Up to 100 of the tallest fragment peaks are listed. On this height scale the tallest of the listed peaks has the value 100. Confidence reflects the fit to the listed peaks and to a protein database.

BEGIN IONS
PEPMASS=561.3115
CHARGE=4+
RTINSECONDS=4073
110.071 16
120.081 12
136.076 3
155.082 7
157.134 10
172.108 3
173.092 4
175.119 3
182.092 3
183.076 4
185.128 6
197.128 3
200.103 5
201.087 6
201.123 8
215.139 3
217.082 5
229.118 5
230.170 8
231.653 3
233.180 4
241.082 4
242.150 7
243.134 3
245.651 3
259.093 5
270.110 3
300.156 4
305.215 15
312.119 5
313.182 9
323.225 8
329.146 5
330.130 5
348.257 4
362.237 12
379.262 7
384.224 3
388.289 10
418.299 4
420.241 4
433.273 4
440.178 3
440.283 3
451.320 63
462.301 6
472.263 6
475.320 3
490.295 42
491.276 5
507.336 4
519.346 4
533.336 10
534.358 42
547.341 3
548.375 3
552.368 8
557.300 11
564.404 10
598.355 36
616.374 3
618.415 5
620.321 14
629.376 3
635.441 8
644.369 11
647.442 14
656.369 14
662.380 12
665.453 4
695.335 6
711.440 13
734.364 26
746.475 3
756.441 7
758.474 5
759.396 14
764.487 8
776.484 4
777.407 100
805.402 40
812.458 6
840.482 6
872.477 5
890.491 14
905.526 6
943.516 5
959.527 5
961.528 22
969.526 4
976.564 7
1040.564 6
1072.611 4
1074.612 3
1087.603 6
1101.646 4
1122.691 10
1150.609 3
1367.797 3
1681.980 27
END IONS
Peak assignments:
451.320 y1 +K[+304.2071]
598.355 y2 +M[+15.9949]
711.440 y3 +I
840.482 y4 +E
969.526 y5 +E
1040.564 y6 +A
362.237 b1 +[+304.2071]-G
490.295 b2 +Q
662.380 b4 +AT
777.407 b5 +D
890.491 b6 +I
961.528 b7 +A
1074.612 b8 +I
534.358 y2-64
647.442 y3-64
776.484 y4-64
905.526 y5-64
976.564 y6-64
1150.609 y7-18
644.369 b4-18
759.396 b5-18
872.477 b6-18
943.516 b7-18
462.301 a2
533.336 a3
155.082 int. AT-18
157.134 int. IA-28
172.108 int. QA-28
173.092 int. AT
183.076 int. AE-18
185.128 int. IA
200.103 int. QA
201.087 int. AE
201.123 int. DI-28
215.139 int. EI-28
217.082 int. TD
229.118 int. DI
241.082 int. EE-18
242.150 int. IQ
243.134 int. EI
259.093 int. EE
300.156 int. DIA
312.119 int. AEE-18
329.146 int. QAE
330.130 int. AEE
384.224 int. AIQA
305.215 whole tag
Best candidate: [+304.2071]-GQATDIAIQAEEIM[+15.9949]K[+304.2071] (confidence 0.99)
Matched intensity: 60%
Species: Rattus norvegicus

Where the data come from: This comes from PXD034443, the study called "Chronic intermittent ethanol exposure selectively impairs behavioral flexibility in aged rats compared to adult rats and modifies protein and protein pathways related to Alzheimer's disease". Biological source: Rattus norvegicus. Sample details: material: hippocampus; time: aged (70 weeks old at start); tmt mix: ethanol gavage and water gavage rats; fraction: 18. Digestion of the proteins employed trypsin. Mass spectrometer used: Q Exactive HF.